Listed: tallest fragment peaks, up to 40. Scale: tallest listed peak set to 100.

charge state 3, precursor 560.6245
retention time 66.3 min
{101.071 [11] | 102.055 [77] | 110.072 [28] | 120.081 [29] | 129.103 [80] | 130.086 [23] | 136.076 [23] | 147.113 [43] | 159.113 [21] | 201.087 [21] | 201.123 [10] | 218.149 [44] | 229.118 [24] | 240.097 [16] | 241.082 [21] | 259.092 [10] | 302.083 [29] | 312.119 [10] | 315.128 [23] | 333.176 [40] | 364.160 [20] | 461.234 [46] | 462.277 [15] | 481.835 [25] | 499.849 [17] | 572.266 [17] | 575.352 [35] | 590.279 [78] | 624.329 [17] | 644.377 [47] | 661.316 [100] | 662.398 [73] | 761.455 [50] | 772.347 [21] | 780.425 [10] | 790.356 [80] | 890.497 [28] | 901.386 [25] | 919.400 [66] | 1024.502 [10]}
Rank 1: KYGLLSVEEAEQDAK (confidence 90%)
PTMs: none; Calculated mass: 1678.8414 Da; Precursor error: +6.1 ppm; Backbone bonds with an ion: 10 of 14; Neutral mass: 1678.852 Da; Order taken from the database: K1-L4, S6-V7
Ions assigned: 147.113 y1+, 218.149 y2+, 333.176 y3+, 461.234 y4+, 590.279 y5+, 661.316 y6+, 790.356 y7+, 919.400 y8+, 462.277 b4+, 575.352 b5+, 761.455 b7+, 890.497 b8+, 129.103 y1-H2O+, 130.086 y1-NH3+, 201.123 y2-NH3+, 572.266 y5-H2O+, 772.347 y7-H2O+, 901.386 y8-H2O+, 644.377 b6-H2O+, 201.087 int EA, 229.118 int VE, 241.082 int EE-H2O, 259.092 int EE, 315.128 int QDA, 101.071 Q immonium, 102.055 E immonium, 136.076 Y immonium

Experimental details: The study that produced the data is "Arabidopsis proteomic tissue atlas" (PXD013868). The sample comes from Arabidopsis thaliana. Conditions of this sample: strain: Columbia-0; genotype: wild type. Protein digestion was performed with trypsin. The mass spectrometer used was Q Exactive HF, with HCD as the fragmentation method.